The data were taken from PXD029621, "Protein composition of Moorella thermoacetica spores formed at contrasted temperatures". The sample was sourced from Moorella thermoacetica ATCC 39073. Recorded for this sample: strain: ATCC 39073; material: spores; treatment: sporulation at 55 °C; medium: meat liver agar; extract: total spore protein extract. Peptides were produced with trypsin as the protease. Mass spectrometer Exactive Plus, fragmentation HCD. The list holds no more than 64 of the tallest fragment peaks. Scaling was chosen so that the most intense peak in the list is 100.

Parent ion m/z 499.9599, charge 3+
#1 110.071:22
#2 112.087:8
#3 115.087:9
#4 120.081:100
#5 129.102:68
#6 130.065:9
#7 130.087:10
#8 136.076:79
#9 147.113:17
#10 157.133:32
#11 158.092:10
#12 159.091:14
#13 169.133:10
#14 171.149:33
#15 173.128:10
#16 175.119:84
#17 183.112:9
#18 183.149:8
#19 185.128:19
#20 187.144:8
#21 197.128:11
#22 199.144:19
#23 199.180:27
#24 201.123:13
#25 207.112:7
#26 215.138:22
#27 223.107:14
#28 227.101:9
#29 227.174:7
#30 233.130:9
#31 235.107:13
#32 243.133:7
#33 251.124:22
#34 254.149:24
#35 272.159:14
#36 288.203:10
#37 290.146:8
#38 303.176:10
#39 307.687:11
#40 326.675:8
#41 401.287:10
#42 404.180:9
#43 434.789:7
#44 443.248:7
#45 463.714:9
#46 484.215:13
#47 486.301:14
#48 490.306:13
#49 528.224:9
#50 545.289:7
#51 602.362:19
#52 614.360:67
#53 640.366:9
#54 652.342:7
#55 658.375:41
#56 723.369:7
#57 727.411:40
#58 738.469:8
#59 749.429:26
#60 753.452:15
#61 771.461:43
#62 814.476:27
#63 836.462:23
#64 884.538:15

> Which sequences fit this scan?
TKVDTLIIIPNDR (prob. 98%)

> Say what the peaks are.
175.119 y1 | 771.461 b7 | 658.375 b6 | 727.411 y6 | 749.429 precursor++ | 251.124 y4++ | 753.452 b7-H2O | 884.538 b8 | 484.215 y4-NH3 | 490.306 b9-H2O++ | 158.092 y1-NH3 | 640.366 b6-H2O | 290.146 y2 | 112.087 Imm-R-NH3 | 545.289 b5 | 443.248 int. DTLI